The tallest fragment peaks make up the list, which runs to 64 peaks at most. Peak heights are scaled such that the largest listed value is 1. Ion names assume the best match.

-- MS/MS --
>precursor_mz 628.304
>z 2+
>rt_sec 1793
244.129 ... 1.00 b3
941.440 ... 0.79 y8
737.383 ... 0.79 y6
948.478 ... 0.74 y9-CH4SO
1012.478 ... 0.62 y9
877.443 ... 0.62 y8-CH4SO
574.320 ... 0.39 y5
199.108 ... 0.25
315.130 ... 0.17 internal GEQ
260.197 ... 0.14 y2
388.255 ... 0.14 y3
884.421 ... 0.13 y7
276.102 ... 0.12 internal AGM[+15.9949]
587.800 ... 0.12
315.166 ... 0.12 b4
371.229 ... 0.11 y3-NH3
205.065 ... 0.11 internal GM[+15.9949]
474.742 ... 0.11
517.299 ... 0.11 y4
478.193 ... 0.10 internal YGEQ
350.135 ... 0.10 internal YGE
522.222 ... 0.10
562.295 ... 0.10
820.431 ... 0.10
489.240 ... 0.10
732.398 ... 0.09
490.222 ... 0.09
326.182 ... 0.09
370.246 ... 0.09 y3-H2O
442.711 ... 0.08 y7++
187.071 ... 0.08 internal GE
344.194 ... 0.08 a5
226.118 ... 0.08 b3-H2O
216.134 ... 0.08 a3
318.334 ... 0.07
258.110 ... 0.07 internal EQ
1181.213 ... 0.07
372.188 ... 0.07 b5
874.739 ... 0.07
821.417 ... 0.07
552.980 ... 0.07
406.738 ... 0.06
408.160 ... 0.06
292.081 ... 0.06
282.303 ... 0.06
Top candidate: SGVAGM[+15.9949]YGEQLK
How sure: very strong
Mods: oxidation on M6 | Chemical formula: C53H86N14O19S | Intensity explained: 80% | Bond coverage: 8 of 11 | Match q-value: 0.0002 | Neutral mass: 1254.593 Da

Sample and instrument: The biological material was derived from Chlorobaculum tepidum TLS. Recorded for this sample: material: extracellular sulfur globules; time: 40 hours post incubation. Digestion was done with trypsin. Fragmentation | HCD.